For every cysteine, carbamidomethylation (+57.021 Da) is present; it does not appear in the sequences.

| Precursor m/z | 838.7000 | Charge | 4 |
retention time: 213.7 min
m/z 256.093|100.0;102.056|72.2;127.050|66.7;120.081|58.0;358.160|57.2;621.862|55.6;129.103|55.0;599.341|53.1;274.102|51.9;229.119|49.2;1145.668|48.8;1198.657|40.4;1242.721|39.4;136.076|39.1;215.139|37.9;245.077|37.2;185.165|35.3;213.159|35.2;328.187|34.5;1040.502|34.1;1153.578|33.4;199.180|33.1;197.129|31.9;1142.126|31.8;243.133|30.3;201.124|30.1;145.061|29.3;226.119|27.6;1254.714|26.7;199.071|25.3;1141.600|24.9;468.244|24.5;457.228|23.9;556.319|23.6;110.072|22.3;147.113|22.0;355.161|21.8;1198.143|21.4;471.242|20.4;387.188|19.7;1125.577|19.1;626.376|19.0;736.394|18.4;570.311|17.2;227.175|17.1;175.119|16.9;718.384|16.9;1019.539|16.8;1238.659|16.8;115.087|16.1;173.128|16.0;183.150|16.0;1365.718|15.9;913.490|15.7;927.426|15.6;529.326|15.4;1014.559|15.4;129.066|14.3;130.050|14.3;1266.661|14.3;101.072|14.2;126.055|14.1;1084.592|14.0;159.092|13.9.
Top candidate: GSEIEDLVLLDEESRPVN(+0.98)LPPALKHPQELL
Conf.: low, 55%
Other candidates: GSEIEDLVLLDEESRPVNLPPALKHPQELL via the M+1 peak - very low, 35%
The extra dalton could be deamidation or an isotope peak.
Protein: CDKN2A-interacting protein (CDKN2AIP, Q9NXV6)
Location: 551-580
Protein's organism: Homo sapiens
Peak labels for the first candidate: b3-H2O = 256.093, Imm-E = 102.056, b2-H2O = 127.050, int. IED = 358.160, y11++ = 621.862, y5 = 599.341, b3 = 274.102, y10 = 1145.668, y21++ = 1198.657, y11 = 1242.721, int. DLV = 328.187, b2 = 145.061, int. PQEL = 468.244, int. EDLV = 457.228, y15+++ = 556.319, Imm-H = 110.072, int. PQE = 355.161, int. IEDL = 471.242, b4 = 387.188, y6 = 736.394, y2-H2O = 227.175, y6-H2O = 718.384, Imm-Q = 101.072, y19++ = 1084.592

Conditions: Sample species: Homo sapiens. The sample: material: peripheral blood mononuclear cells; treatment: untreated control; extract: nuclear proteins; method: Q Exactive LC-MS/MS. These are HCD spectra.